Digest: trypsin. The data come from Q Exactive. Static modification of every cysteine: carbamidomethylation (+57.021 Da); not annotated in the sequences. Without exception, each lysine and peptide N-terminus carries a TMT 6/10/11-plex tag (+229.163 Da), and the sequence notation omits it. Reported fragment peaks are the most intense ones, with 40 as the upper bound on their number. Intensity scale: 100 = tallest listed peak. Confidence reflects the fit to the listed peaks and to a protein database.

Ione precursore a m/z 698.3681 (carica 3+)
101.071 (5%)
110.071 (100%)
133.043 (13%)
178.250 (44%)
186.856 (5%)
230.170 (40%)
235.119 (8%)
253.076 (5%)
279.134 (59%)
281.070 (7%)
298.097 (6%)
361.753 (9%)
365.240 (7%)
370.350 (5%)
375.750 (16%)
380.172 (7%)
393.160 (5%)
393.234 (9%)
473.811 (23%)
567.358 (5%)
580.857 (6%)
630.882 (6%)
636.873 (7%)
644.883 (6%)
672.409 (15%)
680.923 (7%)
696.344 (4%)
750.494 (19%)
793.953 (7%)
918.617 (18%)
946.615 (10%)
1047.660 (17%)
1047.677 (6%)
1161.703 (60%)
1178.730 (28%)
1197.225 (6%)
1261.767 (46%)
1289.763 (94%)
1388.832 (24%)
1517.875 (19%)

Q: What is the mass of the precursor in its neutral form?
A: First m/z − 1.00728, then × 3: 2092.082 Da.

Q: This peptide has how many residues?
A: 13 residues long.

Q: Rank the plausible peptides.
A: YKPVTNQVECHPY (firm)

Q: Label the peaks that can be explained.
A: 279.134 y2+ | 393.234 b1+ | 750.494 b2+ | 375.750 b2++ | 946.615 b4+ | 473.811 b4++ | 1047.660 b5+ | 1161.703 b6+ | 1289.763 b7+ | 1388.832 b8+ | 1517.875 b9+ | 636.873 b7-NH3++ | 365.240 a1+ | 918.617 a4+ | 1261.767 a7+ | 235.119 int(HP) | 298.097 int(CH) | 101.071 imm Q | 110.071 imm H | 133.043 imm C(cam) | 230.170 whole tag

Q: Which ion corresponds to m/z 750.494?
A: For m/z 750.494, the assignment is b2+: the first 2 residues (YK), charge 1+.

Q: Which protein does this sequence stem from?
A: Aldo-keto reductase family 1 member B10 (AKR1B10, O60218), residues 178 to 190 (other genes whose proteins hold it: 1).